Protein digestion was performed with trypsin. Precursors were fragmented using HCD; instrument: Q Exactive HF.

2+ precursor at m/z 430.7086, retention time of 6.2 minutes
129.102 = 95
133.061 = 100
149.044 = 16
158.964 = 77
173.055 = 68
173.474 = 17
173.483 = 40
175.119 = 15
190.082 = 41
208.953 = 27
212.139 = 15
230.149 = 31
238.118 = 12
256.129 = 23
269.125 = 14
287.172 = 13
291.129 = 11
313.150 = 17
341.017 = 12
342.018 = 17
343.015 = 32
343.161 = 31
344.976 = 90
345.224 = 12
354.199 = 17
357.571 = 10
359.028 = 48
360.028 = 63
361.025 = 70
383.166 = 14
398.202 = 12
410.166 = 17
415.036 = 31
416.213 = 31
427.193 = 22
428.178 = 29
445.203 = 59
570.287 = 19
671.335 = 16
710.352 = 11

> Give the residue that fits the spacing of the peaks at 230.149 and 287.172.
Subtraction gives 57.023, which matches the residue mass of glycine (G) (57.021).

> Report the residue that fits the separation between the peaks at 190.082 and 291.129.
The match is threonine (T): gap 101.047, residue mass 101.048.

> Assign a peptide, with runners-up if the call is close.
TKGEPGTGN
Confidence: high, 99%
Close rivals: -

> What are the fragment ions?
{"133.061": "y1", "190.082": "y2", "291.129": "y3", "445.203": "y5", "230.149": "b2", "287.172": "b3", "416.213": "b4", "570.287": "b6", "671.335": "b7", "173.055": "y2-NH3", "427.193": "y5-H2O", "428.178": "y5-NH3", "212.139": "b2-H2O", "398.202": "b4-H2O", "710.352": "b8-H2O", "238.118": "internal PGT-H2O", "256.129": "internal PGT", "313.150": "internal PGTG"}

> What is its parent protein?
Pyridoxal 5'-phosphate synthase subunit PdxS (pdxS, T0CEH5), residues 148 to 156.

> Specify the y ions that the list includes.
y1, y2, y3 and y5.

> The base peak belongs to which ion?
mz=133.061; ion=y1; description=the last residue (N), charge 1+

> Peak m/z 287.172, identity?
For m/z 287.172, the assignment is b3: the first 3 residues (TKG), charge 1+.